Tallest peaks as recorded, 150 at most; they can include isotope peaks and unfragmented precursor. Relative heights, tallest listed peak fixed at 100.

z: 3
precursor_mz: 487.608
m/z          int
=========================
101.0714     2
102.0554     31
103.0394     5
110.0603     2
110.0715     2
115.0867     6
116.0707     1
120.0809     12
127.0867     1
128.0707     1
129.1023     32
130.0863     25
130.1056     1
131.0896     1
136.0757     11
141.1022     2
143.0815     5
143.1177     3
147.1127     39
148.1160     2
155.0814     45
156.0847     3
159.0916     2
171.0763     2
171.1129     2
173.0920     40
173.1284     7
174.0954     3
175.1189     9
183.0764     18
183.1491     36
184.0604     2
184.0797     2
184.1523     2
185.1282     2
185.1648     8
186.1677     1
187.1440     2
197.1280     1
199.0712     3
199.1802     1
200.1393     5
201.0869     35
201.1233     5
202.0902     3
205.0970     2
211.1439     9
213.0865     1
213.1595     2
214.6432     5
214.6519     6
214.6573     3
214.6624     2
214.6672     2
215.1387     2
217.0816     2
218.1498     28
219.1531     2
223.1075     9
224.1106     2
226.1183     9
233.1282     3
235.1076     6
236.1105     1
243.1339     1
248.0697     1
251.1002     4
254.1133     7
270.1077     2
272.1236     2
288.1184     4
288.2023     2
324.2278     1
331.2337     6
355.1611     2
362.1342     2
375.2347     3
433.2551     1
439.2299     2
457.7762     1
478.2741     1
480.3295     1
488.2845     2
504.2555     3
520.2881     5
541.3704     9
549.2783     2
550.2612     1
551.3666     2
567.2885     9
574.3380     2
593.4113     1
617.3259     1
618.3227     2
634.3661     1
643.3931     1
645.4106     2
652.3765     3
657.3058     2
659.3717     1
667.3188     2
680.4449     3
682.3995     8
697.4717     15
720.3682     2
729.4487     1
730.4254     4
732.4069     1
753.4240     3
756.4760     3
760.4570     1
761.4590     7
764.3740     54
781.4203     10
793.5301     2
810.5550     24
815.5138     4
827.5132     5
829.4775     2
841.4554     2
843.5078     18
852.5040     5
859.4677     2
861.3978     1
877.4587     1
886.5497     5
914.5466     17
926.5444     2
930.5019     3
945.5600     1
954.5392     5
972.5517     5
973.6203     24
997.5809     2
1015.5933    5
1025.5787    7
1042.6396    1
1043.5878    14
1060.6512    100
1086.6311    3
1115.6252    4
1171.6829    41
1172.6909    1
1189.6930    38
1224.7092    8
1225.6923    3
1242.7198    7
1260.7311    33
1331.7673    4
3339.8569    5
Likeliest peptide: EAAESYIRPLLAK
Certainty: 99%
Chemical formula: C66H109N17O20; Explained intensity: 61%; Residues the ladder does not order: P9-L10
Explained peaks: 102.06 [a1] | 115.09 [internal-AA-28] | 129.10 [y1-18] | 130.09 [y1-17] | 130.11 [y1-18 iso1] | 131.09 [y1-17 iso1] | 136.08 [Y immonium] | 143.08 [internal-AA] | 147.11 [y1] | 148.12 [y1 iso1] | 173.09 [a2] | 174.10 [a2 iso1] | 183.08 [b2-18] | 183.15 [internal-PL-28] | 184.08 [b2-18 iso1] | 184.15 [internal-PL-28 iso1] | 185.13 [internal-LA] | 199.07 [internal-ES-18] | 200.14 [y2-18] | 201.09 [b2] | 201.12 [y2-17] | 202.09 [b2 iso1] | 211.14 [internal-PL] | 217.08 [internal-ES] | 218.15 [y2] | 219.15 [y2 iso1] | 223.11 [internal-SY-28] | 224.11 [internal-SY-28 iso1] | 251.10 [internal-SY] | 254.11 [b3-18] | 270.11 [internal-AES-18] | 272.12 [b3] | 288.12 [internal-AES] | 324.23 [internal-PLL] | 331.23 [y3] | 433.26 [internal-YIR] | 480.33 [internal-IRPL] | 520.29 [internal-SYIR] | 541.37 [y5] | 680.44 [y6-17] | 697.47 [y6] | 793.53 [y7-17] | 810.56 [y7] | 973.62 [y8] | 1042.64 [y9-18] | 1060.65 [y9] | 1171.68 [y10-18] | 1172.69 [y10-18 iso1] | 1189.69 [y10] | 1242.72 [y11-18] | 1260.73 [y11] | 1331.77 [y12]

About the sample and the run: The biological material was derived from Nicotiana benthamiana. Sample details: material: leaf; extract: streptavidin-enriched biotinylated proteins; treatment: biotin labelling; method: Q Exactive HF, top7; pooled peak list. The protease used was trypsin. Fragment peaks have been charge-reduced to 1+ wherever their charge could be determined.